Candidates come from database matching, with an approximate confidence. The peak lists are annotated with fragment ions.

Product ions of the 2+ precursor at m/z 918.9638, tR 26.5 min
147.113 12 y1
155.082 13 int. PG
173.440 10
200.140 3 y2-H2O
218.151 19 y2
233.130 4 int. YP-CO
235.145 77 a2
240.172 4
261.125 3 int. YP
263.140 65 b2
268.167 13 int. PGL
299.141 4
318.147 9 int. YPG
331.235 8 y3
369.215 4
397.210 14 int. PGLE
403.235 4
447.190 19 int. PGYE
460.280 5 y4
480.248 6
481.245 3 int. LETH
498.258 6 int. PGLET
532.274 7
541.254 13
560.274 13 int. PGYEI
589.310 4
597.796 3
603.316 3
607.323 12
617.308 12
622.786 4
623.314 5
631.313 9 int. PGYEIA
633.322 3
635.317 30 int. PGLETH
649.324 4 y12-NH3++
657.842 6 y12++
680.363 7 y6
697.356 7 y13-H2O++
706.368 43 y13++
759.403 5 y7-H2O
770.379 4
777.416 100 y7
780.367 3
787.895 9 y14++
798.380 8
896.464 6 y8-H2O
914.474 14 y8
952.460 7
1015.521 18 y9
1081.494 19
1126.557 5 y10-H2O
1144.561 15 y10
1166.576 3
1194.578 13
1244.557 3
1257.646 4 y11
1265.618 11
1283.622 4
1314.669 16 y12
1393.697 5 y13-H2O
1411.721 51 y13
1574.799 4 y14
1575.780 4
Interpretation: VYYPGLETHPGYEIAK (prob. 99%)
Elemental formula: C87H125N19O25; Mass error: +2.0 ppm; Explained intensity: 78%; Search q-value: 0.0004; Source protein: L-methionine gamma-lyase (FN1419, Q8RDT4); Precursor neutral mass: 1835.913 Da

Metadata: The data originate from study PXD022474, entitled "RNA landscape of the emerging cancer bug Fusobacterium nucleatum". The sample analysed here came from Fusobacterium nucleatum subsp. nucleatum ATCC 23726. Recorded for this sample: strain: ATCC 23726. The sample was digested using trypsin. Note that the data were acquired on Orbitrap Fusion with HCD fragmentation.